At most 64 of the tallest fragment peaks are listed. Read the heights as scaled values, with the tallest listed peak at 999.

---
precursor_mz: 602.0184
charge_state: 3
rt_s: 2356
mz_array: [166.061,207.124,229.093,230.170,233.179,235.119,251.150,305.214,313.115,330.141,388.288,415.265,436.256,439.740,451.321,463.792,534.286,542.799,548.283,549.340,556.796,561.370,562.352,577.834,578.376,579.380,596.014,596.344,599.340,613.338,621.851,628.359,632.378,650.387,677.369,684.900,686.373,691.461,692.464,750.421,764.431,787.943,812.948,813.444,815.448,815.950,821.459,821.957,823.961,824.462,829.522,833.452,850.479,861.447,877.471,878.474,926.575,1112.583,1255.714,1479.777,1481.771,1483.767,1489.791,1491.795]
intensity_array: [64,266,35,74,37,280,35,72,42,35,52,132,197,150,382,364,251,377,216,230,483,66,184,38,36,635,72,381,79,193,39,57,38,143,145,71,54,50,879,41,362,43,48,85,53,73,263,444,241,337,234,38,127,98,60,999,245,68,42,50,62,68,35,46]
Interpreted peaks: 451.32 y1 +K[TMTpro]; 579.38 y2 +Q; 692.46 y3 +L; 829.52 y4 +H; 415.27 y4(2+); 926.58 y5 +P; 463.79 y5(2+); 577.83 y7(2+) +NN; 1255.71 y8 +T; 628.36 y8(2+); 684.90 y9(2+) +I; 436.26 b1 +[TMTpro]-M; 549.34 b2 +I; 650.39 b3 +T; 764.43 b4 +N; 878.47 b5 +N; 1112.58 b7 +PH; 556.80 b7(2+); 613.34 b8(2+) +L; 677.37 b9(2+) +Q; 561.37 y2-18; 562.35 y2-17; 632.38 b3-18; 861.45 b5-17; 548.28 b7-17(2+); 850.48 a5; 596.01 parent-18(3+); 596.34 parent-17(3+); 207.12 int(PH-28); 229.09 int(NN); 235.12 int(PH); 251.15 int(HL); 330.14 int(TNN); 305.21 tag ion
Rank 1: [TMTpro]-MITNNPHLQK[TMTpro]
P(correct): 0.99
Calculated monoisotopic mass: 1803.0322 Da
Precursor mass error: +0.6 ppm
Intensity explained: 70%
Bonds covered: 9 of 9
Protein match: Metabotropic glycine receptor (Gpr158, Q8C419)
Protein's organism: Mus musculus
Precursor neutral mass: 1803.033 Da

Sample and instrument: The sample was obtained from Mus musculus. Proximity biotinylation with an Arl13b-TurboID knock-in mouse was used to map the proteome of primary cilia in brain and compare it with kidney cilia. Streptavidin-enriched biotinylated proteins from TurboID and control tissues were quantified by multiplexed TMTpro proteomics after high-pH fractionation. The sample: extract: streptavidin-enriched biotinylated proteins; fraction: fraction 9. The enzyme used for digestion was trypsin. Fragmented by HCD.